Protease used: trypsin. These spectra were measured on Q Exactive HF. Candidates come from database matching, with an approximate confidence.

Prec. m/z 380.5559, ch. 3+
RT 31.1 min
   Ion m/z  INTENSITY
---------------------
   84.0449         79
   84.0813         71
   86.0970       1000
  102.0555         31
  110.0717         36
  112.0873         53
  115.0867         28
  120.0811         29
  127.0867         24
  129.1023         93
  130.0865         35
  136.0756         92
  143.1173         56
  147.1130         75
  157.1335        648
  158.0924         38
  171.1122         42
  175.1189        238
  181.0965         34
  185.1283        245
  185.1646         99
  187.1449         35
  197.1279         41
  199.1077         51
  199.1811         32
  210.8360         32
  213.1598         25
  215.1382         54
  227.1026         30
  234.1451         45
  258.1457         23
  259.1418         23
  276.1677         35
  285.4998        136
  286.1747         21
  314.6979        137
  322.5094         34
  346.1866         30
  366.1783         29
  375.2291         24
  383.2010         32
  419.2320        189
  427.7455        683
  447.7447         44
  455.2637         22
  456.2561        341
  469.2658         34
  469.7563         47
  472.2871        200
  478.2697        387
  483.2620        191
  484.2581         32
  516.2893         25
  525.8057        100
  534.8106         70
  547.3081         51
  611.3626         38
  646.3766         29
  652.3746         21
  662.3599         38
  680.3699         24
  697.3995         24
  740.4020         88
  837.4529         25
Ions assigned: y1 +R (175.1189), y2 +T (276.1677), y4 +PV (472.2871), y5++ +R (314.6979), y7++ +PE (427.7455), y7+++ (285.4998), y8++ +T (478.2697), y9++ +L (534.8106), b2 +AL (185.1283), b3 +T (286.1747), y1-NH3 (158.0924), y2-NH3 (259.1418), y4-NH3 (455.2637), y5-NH3 (611.3626), y6-NH3 (740.4020), y7-NH3 (837.4529), y7-NH3++ (419.2320), y8-H2O++ (469.2658), y8-NH3++ (469.7563), y9-H2O++ (525.8057), a2 (157.1335), int. TP-CO (171.1122), int. TP-H2O (181.0965), int. LT-CO (187.1449), int. PV (197.1279), int. TP (199.1077), int. LT (215.1382), int. PE (227.1026), int. PER (383.2010), int. PERPVT (680.3699), Imm-E-H2O (84.0449), Imm-L/I (86.0970), Imm-E (102.0555), Imm-R-NH3 (112.0873)
Sequences that fit:
#1 ALTPERPVTR: 0.99
Modified residues: none | Formula: C49H86N16O15 | Backbone bonds with an ion: 7 of 9 | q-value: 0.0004 | Observed mass: 1138.646 Da | Order not shown by the fragments: P4-E5, P7-V8